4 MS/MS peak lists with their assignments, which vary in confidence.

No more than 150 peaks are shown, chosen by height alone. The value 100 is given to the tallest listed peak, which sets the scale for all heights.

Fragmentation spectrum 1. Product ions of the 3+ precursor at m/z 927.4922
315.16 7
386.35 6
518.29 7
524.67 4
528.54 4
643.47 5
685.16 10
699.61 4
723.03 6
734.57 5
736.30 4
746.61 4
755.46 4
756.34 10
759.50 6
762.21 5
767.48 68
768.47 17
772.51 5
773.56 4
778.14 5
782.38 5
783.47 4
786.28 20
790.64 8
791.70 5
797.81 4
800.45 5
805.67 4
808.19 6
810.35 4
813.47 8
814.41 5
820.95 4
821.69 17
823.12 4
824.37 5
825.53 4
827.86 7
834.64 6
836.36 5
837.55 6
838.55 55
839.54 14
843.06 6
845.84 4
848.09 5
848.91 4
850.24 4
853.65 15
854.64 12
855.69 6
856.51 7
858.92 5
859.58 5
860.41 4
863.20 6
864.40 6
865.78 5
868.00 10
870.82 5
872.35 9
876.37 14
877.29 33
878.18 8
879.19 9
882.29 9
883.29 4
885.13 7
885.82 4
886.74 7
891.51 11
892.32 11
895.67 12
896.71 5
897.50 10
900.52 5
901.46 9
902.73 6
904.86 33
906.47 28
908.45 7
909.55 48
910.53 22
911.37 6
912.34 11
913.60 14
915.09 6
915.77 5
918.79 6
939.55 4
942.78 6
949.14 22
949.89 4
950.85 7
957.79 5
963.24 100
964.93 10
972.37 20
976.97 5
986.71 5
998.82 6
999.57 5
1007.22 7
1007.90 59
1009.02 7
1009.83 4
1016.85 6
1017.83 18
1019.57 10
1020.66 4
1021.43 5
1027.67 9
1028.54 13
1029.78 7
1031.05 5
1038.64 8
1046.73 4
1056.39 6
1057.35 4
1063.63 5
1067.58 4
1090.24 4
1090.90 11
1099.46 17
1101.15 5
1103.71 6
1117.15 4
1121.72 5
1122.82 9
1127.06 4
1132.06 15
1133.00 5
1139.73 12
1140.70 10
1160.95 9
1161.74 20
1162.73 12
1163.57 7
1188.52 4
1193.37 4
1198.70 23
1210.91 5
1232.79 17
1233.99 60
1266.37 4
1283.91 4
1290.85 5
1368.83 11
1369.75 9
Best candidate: AFLADPSAFVAAAPVAAATT(fo)AAPAAAAAPAK
Estimated probability: 0.35
Fragment assignments: y4 386.35, b5 518.29, b8-H2O 755.46, y9 767.48, y9 M+1 768.47, b17 2+ 786.28, b18 2+ 821.69, y10 838.55, y10 M+1 839.54, y11-H2O 891.51, y11 909.55, y11 M+1 910.53, b21-H2O 2+ 963.24, b21 2+ 972.37, b22 2+ 1007.90, b10 1019.57, y12 1038.64, y26 2+ 1132.06, y13 1139.73, y13 M+1 1140.70, b12 1161.74, b13 1232.79, b28 2+ 1233.99

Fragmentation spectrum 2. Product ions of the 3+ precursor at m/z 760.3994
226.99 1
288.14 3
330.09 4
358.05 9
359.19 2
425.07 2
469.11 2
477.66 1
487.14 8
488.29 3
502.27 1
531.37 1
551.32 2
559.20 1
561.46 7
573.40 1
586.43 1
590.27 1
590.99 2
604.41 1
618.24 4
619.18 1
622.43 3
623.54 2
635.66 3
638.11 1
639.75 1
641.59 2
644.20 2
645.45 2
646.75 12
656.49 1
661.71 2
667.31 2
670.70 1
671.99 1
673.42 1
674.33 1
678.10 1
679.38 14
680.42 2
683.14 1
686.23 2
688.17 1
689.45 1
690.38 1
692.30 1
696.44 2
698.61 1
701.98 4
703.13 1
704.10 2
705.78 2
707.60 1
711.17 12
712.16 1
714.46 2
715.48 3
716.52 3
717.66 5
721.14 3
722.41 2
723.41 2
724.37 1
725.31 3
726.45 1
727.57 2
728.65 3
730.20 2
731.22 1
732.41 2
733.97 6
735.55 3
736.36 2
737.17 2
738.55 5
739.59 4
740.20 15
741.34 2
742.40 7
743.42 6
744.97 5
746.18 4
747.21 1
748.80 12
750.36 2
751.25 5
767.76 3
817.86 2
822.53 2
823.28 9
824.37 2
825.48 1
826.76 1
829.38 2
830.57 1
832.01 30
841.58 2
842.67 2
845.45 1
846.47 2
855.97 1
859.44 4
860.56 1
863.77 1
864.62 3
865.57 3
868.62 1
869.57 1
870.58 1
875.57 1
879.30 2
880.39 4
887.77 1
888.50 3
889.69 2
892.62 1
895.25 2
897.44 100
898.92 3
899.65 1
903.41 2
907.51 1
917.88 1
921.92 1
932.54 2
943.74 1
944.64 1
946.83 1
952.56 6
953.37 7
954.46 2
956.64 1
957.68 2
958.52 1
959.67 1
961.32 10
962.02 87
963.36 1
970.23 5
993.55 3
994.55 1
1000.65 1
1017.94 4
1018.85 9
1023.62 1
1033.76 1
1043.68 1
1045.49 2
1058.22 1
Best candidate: (fo)-TDLEMQIEGLKEELAYLKK
Estimated probability: 0.85
Elemental formula: C101H167N23O34S | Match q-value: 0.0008
Fragment assignments: a3 330.09, b3 358.05, b3 M+1 359.19, b4-H2O 469.11, b4 487.14, b4 M+1 488.29, y4 551.32, y9 2+ 561.46, b5 618.24, b5 M+1 619.18, y5 622.43, y5 M+1 623.54, y11 2+ 646.75, y17 3+ 679.38, y12 2+ 711.17, b7 859.44, b7 M+1 860.56, y15 2+ 897.44, y16 2+ 962.02, y8 993.55, y8 M+1 994.55, y17 2+ 1017.94

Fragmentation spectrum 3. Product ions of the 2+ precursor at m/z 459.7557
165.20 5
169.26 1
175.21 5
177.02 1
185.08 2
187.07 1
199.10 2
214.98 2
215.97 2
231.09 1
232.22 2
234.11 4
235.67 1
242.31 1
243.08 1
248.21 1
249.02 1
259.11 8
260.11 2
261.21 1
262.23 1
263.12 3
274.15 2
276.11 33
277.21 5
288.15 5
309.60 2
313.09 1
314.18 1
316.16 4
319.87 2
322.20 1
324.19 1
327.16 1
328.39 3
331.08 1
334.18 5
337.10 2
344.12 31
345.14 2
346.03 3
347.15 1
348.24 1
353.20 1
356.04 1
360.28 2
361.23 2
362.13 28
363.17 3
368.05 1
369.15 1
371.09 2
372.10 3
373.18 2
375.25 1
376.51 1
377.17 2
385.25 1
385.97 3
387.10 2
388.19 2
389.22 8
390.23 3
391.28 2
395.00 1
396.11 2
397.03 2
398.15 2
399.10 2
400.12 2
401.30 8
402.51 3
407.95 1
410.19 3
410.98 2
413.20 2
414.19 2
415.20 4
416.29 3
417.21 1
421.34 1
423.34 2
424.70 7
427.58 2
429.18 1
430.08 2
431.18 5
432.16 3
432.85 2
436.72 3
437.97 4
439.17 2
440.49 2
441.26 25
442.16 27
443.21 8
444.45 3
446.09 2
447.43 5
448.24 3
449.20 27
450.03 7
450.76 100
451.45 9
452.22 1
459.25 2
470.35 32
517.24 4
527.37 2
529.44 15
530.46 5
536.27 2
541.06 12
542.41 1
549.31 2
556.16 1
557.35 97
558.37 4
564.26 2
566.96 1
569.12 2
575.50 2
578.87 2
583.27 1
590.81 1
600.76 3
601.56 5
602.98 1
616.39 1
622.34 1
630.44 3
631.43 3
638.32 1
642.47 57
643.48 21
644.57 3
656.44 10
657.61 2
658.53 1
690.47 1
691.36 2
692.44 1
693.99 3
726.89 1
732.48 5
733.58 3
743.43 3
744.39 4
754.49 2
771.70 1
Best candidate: (fo)-FSVSPVVR
Estimated probability: 0.85
Elemental formula: C42H67N11O12
Fragment assignments: y1 175.21, b2 263.12, a3 334.18, b3-H2O 344.12, b3 362.13, b3 M+1 363.17, b4-H2O 431.18, b4 449.20, b4 M+1 450.03, p-H2O 2+ 450.76, y4 470.35, y5 557.35, y5 M+1 558.37, y6 656.44, y6 M+1 657.61, y7 743.43, b7 744.39

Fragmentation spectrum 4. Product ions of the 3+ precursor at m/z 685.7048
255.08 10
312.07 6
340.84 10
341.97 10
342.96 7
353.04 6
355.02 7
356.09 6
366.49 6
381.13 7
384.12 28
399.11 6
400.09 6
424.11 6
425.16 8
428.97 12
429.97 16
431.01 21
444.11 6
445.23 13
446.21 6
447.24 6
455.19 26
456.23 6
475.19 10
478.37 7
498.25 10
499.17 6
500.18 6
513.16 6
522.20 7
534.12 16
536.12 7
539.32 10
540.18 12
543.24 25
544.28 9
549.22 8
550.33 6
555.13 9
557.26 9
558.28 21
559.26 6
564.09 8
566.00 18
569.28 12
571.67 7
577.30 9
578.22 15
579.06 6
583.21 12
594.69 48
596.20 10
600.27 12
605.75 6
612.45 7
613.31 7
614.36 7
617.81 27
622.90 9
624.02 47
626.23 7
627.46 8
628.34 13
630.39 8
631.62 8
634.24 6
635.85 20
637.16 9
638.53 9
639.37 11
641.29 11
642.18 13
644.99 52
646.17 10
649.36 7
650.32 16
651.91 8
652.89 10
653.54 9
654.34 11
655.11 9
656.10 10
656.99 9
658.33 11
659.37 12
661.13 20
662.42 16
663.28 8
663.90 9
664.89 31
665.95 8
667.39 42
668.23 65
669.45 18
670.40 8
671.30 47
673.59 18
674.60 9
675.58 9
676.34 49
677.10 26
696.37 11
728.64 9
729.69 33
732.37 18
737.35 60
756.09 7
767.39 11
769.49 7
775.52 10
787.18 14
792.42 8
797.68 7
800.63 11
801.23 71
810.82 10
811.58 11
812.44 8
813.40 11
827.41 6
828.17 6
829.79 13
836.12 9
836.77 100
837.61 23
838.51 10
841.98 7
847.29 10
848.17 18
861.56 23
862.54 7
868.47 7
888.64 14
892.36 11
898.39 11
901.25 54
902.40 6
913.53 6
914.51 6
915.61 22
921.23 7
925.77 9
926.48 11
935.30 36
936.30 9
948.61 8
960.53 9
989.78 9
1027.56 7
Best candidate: (fo)-LLEAQIATGGIIDPVHSHR
Estimated probability: 0.85
Elemental formula: C90H147N27O28 | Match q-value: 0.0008
Fragment assignments: b2 255.08, y2 312.07, b3 384.12, y3 399.11, b4 455.19, b4 M+1 456.23, y4 536.12, y10 2+ 566.00, b5 583.21, y11 2+ 594.69, y12 2+ 644.99, b13 2+ 662.42, b6 696.37, y6 732.37, y14 2+ 737.35, b7 767.39, y15 2+ 801.23, y16 2+ 836.77, y7 847.29, b8 868.47, y17 2+ 901.25, y8 960.53

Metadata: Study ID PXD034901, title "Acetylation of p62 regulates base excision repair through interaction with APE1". Species: Homo sapiens. Conditions of this sample: material: cells; genotype: Flag-p62 K264Q (acetylation-mimic) expression; treatment: pull-down bait Flag-p62-K264Q; extract: Flag-M2 affinity purification. The proteins were cleaved with trypsin. Acquisition: CID on LTQ Orbitrap Elite. Expect fragment mass errors of up to 0.5 m/z.